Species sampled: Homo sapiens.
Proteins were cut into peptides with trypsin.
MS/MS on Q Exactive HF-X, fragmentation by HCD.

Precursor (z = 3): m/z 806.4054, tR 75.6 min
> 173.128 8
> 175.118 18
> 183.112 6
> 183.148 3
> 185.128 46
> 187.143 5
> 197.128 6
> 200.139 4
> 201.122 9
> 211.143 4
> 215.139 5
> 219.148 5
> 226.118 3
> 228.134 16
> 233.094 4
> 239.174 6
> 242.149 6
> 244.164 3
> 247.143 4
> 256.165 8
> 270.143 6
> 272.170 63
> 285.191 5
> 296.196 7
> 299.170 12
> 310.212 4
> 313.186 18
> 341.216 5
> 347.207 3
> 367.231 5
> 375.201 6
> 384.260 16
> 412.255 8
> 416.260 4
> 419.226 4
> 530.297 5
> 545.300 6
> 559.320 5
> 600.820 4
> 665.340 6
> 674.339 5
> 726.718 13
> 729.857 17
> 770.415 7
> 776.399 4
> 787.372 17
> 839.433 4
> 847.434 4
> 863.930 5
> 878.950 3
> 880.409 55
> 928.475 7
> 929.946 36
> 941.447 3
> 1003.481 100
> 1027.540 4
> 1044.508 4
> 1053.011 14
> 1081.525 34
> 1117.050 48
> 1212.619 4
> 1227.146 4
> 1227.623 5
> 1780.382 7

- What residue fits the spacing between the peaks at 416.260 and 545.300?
  The gap equals 129.040 and corresponds to glutamate (E), which has a residue mass of 129.043.

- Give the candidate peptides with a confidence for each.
  ALAGVFVWDEERIQEEELQR
Confidence in the match: firm, 99%

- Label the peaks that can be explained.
  175.118 y1 | 185.128 b2 | 219.148 int. VF-CO | 228.134 int. AGV | 242.149 int. IQ | 247.143 int. VF | 256.165 b3 | 285.191 a4 | 313.186 b4 | 341.216 int. LAGV | 375.201 int. AGVF | 384.260 a5 | 412.255 b5 | 416.260 y3 | 545.300 y4 | 559.320 b6 | 600.820 y9(2+) | 665.340 y10(2+) | 674.339 y5 | 729.857 y11(2+) | 787.372 y12(2+) | 863.930 b15-NH3(2+) | 880.409 y13(2+) | 929.946 y14(2+) | 1003.481 y15(2+) | 1044.508 y16-NH3(2+) | 1053.011 y16(2+) | 1081.525 y17(2+) | 1117.050 y18(2+)

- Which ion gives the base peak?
  For m/z 1003.481, the assignment is y15(2+): the last 15 residues (FVWDEERIQEEELQR), charge 2+.

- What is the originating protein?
  StAR-related lipid transfer protein 7, mitochondrial (STARD7, Q9NQZ5), residues 78 to 97.

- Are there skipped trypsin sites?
  After R12; 1 in total.